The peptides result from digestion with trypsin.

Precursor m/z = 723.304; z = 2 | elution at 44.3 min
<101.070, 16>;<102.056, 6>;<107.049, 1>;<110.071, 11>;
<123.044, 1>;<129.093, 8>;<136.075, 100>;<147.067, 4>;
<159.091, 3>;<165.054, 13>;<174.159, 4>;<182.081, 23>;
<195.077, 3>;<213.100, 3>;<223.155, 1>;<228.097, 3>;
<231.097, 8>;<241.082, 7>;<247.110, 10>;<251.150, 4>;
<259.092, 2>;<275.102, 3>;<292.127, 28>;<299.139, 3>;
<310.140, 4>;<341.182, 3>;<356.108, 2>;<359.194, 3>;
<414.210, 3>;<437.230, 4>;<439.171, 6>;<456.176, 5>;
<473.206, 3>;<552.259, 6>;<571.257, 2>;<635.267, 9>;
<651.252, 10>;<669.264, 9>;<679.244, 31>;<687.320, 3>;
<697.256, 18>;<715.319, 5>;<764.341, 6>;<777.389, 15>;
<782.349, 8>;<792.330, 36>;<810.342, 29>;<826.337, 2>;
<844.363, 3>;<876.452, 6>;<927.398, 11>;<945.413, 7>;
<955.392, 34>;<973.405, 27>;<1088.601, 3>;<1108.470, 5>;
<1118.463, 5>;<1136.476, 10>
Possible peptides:
- EEDWHLYYQY: possible, 50%
- EEDWHIYYQY: possible, 50%
Matched peaks under the best match: 101.070 imm. Q, 102.056 a1+, 110.071 imm. H, 136.075 imm. Y, 159.091 imm. W, 182.081 y1+, 223.155 int(HL-CO), 231.097 a2+, 241.082 b2-H2O+, 251.150 int(HL), 259.092 b2+, 292.127 y2-H2O+, 310.140 y2+, 356.108 b3-H2O+, 414.210 int(HLY), 437.230 int(WHL), 439.171 int(DWH), 456.176 y3-NH3+, 473.206 y3+, 552.259 int(DWHL), 669.264 a5+, 679.244 b5-H2O+, 697.256 b5+, 782.349 a6+, 792.330 b6-H2O+, 810.342 b6+, 945.413 a7+, 955.392 b7-H2O+, 973.405 b7+, 1108.470 a8+, 1118.463 b8-H2O+, 1136.476 b8+